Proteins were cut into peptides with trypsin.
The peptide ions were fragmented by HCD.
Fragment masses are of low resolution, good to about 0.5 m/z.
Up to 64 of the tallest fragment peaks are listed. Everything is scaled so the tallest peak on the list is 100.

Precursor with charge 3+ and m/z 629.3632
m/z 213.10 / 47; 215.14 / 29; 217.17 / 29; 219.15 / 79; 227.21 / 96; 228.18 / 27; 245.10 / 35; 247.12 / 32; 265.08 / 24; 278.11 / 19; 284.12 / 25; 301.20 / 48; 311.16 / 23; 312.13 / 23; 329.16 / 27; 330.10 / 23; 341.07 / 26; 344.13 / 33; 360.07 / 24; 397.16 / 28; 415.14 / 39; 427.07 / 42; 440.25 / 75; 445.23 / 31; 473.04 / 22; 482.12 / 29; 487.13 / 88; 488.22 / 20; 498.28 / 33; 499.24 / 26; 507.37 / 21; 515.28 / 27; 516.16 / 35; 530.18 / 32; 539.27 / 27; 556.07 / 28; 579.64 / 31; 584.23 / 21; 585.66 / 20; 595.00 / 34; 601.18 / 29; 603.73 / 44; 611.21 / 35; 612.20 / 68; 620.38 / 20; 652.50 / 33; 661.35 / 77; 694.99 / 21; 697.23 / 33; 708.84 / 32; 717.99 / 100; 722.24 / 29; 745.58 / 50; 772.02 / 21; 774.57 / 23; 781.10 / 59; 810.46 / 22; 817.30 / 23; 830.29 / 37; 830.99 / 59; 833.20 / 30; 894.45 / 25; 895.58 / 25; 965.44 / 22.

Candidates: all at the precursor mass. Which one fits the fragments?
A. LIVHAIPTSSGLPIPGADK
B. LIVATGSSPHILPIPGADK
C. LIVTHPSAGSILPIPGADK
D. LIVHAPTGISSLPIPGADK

Result: B, LIVATGSSPHILPIPGADK. The b and y ions that match come to 9 for A, 14 for B, 11 for C and 8 for D.

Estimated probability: 99%
Marked peaks: b2 at 227.21; b4 at 397.16; b10^2 at 482.12; y5 at 487.13; y5 iso1 at 488.22; b5 at 498.28; b11^2 at 539.27; y11^2 at 579.64; y14^2 at 694.99; y7 at 697.23; y15^2 at 745.58; y16-H2O^2 at 772.02; y16^2 at 781.10; y8 at 810.46; y17^2 at 830.29